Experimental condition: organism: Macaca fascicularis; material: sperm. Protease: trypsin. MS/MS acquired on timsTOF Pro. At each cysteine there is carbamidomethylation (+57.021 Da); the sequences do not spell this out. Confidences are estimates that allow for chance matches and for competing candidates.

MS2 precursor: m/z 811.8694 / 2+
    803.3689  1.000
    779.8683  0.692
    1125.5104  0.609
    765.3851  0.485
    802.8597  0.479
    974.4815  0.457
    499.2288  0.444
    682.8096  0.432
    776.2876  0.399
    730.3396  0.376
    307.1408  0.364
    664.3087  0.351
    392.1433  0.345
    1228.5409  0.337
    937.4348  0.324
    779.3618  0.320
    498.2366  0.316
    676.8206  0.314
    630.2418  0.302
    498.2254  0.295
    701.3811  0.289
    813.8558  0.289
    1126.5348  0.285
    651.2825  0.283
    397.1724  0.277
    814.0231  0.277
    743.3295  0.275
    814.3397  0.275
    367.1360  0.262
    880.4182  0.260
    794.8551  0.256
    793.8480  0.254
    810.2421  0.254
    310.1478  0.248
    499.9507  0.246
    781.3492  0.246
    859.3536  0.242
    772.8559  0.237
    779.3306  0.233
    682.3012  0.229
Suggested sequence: TSAHTSTGDGTAM[Oxidation]ITR (favoured, 80%)
Precursor neutral mass: 1621.724 Da
Ions assigned: internal AHT = 310.1478 | b5 = 498.2254 | y13^2+ = 682.3012 | b8 = 743.3295 | y7 = 765.3851 | parent-64^2+ = 779.8683 | parent-18^2+ = 802.8597 | parent-17^2+ = 803.3689 | y8 = 880.4182 | y9 = 937.4348 | y10-64 = 974.4815 | y11 = 1125.5104